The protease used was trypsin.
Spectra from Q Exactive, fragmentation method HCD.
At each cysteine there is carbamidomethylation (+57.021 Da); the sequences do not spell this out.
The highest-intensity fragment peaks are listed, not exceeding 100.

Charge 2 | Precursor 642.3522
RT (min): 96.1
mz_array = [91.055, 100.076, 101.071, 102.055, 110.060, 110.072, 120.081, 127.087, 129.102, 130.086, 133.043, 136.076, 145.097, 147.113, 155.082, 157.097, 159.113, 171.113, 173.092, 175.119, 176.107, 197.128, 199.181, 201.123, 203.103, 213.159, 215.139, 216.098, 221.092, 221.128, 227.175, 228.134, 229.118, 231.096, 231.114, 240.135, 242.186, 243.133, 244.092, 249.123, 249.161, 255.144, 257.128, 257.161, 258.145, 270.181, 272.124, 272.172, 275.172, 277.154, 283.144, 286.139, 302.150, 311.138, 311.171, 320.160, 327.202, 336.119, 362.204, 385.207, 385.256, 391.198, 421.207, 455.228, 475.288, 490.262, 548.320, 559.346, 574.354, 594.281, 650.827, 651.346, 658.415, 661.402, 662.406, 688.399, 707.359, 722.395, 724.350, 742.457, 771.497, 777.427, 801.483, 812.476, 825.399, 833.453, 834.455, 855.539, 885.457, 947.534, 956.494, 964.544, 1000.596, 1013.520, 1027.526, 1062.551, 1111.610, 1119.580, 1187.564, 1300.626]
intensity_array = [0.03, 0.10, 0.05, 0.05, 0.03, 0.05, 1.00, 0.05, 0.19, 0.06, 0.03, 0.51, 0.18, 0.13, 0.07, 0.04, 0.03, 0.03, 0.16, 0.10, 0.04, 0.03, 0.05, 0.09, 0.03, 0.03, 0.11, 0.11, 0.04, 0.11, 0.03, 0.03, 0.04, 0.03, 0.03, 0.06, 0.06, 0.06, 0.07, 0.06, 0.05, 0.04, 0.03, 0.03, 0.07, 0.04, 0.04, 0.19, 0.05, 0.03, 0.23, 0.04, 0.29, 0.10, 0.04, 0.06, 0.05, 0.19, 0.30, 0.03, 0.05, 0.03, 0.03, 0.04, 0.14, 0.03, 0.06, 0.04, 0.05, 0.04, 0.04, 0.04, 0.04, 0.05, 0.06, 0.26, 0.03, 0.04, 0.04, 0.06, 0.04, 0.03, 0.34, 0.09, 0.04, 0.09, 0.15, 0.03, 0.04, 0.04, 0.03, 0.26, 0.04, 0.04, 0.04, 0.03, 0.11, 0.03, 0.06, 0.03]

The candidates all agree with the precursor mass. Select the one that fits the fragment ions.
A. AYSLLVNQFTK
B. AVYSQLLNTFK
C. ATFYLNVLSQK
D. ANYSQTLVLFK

Best fit: C
Matched b and y ions by option: 1 for A, 3 for B, 11 for C and 1 for D.

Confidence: high, 99%
Fragment matches:
120.081	immonium F
136.076	immonium Y
801.483	y7
362.204	y3
302.150	b3-18
964.544	y8
688.399	y6
283.144	internal FY-28
129.102	y1-18
145.097	a2
173.092	b2
475.288	y4
147.113	y1
216.098	internal SQ
1111.610	y9
221.128	internal TF-28
311.138	internal FY
201.123	internal LS
155.082	b2-18
258.145	y2-17
249.123	internal TF
320.160	b3
130.086	y1-17
574.354	y5
101.071	immonium Q
327.202	internal LNV
249.161	internal YL-28
275.172	y2
228.134	internal LN
231.114	internal TF-18
1119.580	b10-18
257.161	y2-18
213.159	internal VL
277.154	internal YL
391.198	internal YLN
490.262	internal YLNV
Probable second peptide in the scan: YGDLGDIYIPR, charge 2, m/z 641.33; its peaks: y1 175.119, b2 221.092, y2 272.172, b3 336.119, y3 385.256, y4 548.320, y5 661.402, y7 833.453